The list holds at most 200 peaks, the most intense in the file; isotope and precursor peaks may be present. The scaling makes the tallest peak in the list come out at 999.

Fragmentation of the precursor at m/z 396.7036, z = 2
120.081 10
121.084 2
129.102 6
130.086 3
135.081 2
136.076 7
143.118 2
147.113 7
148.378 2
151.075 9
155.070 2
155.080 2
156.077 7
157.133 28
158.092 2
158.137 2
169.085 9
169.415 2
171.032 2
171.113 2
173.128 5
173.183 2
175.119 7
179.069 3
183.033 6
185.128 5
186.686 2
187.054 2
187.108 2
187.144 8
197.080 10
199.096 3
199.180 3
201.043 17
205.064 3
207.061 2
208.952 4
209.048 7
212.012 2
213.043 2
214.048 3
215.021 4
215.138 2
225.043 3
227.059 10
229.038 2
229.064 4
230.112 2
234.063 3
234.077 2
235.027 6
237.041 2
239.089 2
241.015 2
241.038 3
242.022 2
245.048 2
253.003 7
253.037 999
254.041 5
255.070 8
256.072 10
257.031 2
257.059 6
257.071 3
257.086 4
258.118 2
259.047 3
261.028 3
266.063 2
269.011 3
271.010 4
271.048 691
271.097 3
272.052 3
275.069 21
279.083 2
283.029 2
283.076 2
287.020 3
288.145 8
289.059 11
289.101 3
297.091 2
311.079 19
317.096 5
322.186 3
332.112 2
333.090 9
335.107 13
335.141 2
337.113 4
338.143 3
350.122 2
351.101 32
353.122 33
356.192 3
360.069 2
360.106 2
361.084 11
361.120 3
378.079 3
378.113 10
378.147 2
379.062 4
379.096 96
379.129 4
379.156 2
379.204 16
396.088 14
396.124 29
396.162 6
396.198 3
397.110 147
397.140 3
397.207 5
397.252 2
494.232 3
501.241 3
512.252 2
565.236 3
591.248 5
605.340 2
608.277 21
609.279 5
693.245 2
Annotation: 157.133 -> a2 | 608.277 -> y5 | 379.204 -> y3 | 120.081 -> imm. F | 175.119 -> y1 | 591.248 -> y5-NH3 | 609.279 -> y5 13C | 185.128 -> b2 | 322.186 -> y2 | 494.232 -> y4 | 158.137 -> a2 13C | 158.092 -> y1-NH3 | 121.084 -> imm. F 13C
Best candidate: AINDGFR, 90%
Mods: none | Monoisotopic mass: 791.3926 Da | Precursor error: +0.1 ppm | Share of listed intensity explained: 4% | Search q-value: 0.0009 | From protein: Ephrin type-A receptor 2 (EPHA2, P29317) | Position in protein: 829-835 | Organism: Homo sapiens | Precursor neutral mass: 791.393 Da

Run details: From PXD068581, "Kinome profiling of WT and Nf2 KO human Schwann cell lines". Species: Homo sapiens. Experimental condition: strain: hTERT ipn02.3 2lambda Schwann cell line; material: cultured Schwann cells; genotype: NF2 knockout; clone: NF2 knockout clone 3; medium: DMEM with 10% fetal bovine serum; extract: multiplexed kinase inhibitor bead (MIB) enrichment. Peptides were produced with trypsin as the protease. Acquisition: HCD on Q Exactive HF.